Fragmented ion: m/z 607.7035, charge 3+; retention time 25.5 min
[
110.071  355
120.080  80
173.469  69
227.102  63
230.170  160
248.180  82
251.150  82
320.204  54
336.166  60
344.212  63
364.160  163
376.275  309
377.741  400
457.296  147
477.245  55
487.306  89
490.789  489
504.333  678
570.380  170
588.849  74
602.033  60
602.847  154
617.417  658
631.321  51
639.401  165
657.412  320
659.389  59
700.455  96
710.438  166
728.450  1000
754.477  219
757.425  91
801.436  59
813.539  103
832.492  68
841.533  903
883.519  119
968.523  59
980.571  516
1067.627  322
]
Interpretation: [+229.1629]-NLLSAIPEHLQK[+229.1629]
Confidence in the match: 0.99
Mods: a TMT 6/10/11-plex tag on the N-terminus and a TMT 6/10/11-plex tag on K12
Formula: C77[13C]8H143N19[15N]2O22
Source protein: Cysteine synthase 1 (CTHT_0069910, G0SHG2)
Protein positions: 359-370
Order taken from the database: none
Peak annotations: 376.275 = y1, 504.333 = y2, 617.417 = y3, 754.477 = y4, 377.741 = y4 2+, 883.519 = y5, 980.571 = y6, 490.789 = y6 2+, 344.212 = b1, 457.296 = b2, 570.380 = b3, 657.412 = b4, 728.450 = b5, 841.533 = b6, 1067.627 = b8, 602.847 = b9 2+, 659.389 = b10 2+, 487.306 = y2-NH3, 639.401 = b4-H2O, 710.438 = b5-H2O, 700.455 = a5, 813.539 = a6, 602.033 = parent-NH3 3+, 227.102 = PE internal, 251.150 = HL internal, 364.160 = PEH internal, 477.245 = IPEH internal, 110.071 = H immonium, 230.170 = intact tag

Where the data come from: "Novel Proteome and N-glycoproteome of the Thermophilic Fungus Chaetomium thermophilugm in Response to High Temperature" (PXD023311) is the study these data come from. The analysed material came from Thermochaetoides thermophila. Recorded for this sample: strain: CGMCC 3.17990; material: mycelium; medium: CCM medium; time: 3 days growth; temperature: 30, 50 and 55 °C mixed in one TMT set; fraction: 1. The proteins had been digested by trypsin. Instrument and fragmentation method: Q Exactive Plus, HCD.